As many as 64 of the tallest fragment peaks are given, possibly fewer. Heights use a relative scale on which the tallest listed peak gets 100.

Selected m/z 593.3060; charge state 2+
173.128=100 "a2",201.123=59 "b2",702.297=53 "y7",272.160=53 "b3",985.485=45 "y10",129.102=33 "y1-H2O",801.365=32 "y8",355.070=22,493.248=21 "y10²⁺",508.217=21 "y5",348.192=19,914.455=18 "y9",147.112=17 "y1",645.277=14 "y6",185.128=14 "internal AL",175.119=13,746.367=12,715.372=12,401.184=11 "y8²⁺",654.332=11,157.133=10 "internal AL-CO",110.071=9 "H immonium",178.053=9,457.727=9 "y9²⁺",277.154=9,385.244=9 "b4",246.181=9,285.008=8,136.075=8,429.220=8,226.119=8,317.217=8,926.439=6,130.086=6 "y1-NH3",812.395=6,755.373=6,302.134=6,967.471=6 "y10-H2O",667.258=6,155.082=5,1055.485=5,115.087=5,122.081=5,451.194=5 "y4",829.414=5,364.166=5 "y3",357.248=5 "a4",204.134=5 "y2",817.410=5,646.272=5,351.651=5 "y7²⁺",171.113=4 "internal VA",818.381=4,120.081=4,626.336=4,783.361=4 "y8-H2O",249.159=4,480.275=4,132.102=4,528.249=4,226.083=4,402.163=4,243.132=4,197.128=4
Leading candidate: TVALVGHGSC[Carbamidomethyl]GK, 0.99
Monoisotopic mass: 1184.5972 Da
Precursor mass error: +0.2 ppm
Share of listed intensity explained: 68%
Cleavages seen: 10 of 11
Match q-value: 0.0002
Observed mass: 1184.597 Da
Residues whose order the peaks leave open: T1-V2

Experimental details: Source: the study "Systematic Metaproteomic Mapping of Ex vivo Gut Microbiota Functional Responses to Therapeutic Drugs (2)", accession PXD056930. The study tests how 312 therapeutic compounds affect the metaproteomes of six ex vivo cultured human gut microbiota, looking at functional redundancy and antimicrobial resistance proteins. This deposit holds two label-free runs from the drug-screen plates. Sample conditions: organism: human gut metagenome; material: feces (ex vivo cultured gut microbiota). The sample was digested using trypsin. MS/MS on Orbitrap Exploris 480, fragmentation by HCD.